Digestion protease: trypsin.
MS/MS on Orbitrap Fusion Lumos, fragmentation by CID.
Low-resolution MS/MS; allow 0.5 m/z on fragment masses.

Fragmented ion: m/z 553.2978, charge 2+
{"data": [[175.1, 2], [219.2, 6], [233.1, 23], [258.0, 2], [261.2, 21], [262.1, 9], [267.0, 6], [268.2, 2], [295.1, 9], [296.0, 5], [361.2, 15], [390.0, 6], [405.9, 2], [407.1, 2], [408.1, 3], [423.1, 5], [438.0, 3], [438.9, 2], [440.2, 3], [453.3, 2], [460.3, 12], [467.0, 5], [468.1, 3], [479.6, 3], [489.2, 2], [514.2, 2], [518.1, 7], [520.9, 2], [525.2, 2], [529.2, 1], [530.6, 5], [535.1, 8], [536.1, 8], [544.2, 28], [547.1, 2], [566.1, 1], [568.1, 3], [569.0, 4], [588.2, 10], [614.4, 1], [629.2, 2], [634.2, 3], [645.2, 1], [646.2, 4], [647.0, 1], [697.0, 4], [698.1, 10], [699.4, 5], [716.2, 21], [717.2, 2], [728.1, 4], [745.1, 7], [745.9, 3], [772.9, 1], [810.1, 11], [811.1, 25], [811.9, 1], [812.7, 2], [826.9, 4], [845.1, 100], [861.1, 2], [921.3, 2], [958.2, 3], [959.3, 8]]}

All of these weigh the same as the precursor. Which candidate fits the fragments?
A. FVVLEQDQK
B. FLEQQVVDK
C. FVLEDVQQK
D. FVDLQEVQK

Result: B, FLEQQVVDK. In terms of matched b and y ions, the counts are 8 for A, 16 for B, 5 for C and 3 for D.

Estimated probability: 99%
Marked peaks: 361.2 [y3 +VDK] | 460.3 [y4 +V] | 588.2 [y5 +Q] | 295.1 [y5(2+)] | 716.2 [y6 +Q] | 845.1 [y7 +E] | 423.1 [y7(2+)] | 479.6 [y8(2+) +L] | 261.2 [b2 +FL] | 390.0 [b3 +E] | 518.1 [b4 +Q] | 646.2 [b5 +Q] | 745.1 [b6 +V] | 959.3 [b8 +VD] | 698.1 [y6-H2O] | 629.2 [b5-NH3] | 728.1 [b6-NH3] | 233.1 [a2] | 544.2 [prec-H2O(2+)] | 647.0 [b5+i] | 717.2 [y6+i] | 745.9 [b6+i]